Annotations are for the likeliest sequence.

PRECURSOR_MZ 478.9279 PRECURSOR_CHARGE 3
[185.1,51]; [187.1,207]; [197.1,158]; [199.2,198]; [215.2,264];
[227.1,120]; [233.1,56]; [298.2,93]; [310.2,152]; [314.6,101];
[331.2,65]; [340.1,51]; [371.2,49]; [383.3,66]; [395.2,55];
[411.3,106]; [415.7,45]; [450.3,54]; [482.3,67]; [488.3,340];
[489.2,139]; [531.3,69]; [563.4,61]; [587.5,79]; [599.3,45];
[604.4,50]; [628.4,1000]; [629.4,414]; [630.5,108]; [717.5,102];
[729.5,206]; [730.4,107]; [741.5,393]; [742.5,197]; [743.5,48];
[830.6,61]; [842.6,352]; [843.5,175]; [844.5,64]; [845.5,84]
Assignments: 227.1 is b2-NH3, 415.7 is y7++, 488.3 is b4-H2O, 489.2 is b4-H2O iso1, 604.4 is y5, 717.5 is y6, 830.6 is y7
Best candidate: ENMMVLLETVKK (confidence 0.90)
Precursor mass error: -0.2 ppm; Backbone bonds with an ion: 3 of 11; Precursor neutral mass: 1433.762 Da

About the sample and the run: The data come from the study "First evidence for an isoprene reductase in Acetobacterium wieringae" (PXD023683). Experimental condition: organism: enrichment culture (Acetobacterium wieringae and Comamonas sp.); material: cells; medium: H2/bicarbonate minimal medium; treatment: no isoprene; time: 10 days. Proteolysis was carried out with trypsin. Spectra from Orbitrap Fusion Lumos, fragmentation method HCD. Fragments were measured at unit resolution, so match them within 0.5 m/z.